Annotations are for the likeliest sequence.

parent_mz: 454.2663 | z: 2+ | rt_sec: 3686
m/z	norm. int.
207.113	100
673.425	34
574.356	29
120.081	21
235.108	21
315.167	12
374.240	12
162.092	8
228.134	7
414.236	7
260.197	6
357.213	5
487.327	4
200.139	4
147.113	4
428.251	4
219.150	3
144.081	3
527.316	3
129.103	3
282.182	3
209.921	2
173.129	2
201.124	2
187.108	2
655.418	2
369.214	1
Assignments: y1 = 147.11; y2 = 260.20; y3 = 374.24; y4 = 487.33; y5 = 574.36; y6 = 673.43; b2 = 235.11; y1-H2O = 129.10; y3-NH3 = 357.21; y6-H2O = 655.42; a2 = 207.11; internal SI-CO = 173.13; internal VS = 187.11; internal IN-CO = 200.14; internal SI = 201.12; internal IN = 228.13; internal SIN = 315.17; internal VSIN = 414.24; internal SINL = 428.25; immonium F = 120.08
Peptide matches:
- SFVSINLK, firm
Elemental formula: C42H70N10O12 | Precursor error: +0.6 ppm | Matched intensity: 92% | Cleavages seen: 6 of 7

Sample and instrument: Organism: Clostridioides difficile 630. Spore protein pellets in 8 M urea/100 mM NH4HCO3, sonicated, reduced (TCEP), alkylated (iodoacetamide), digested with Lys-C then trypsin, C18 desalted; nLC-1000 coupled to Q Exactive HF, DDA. The sample: strain: 630; material: spores; extract: total spore proteins, urea 8 M. Proteolytic enzyme: trypsin. Acquisition details: instrument Q Exactive HF, fragmentation HCD.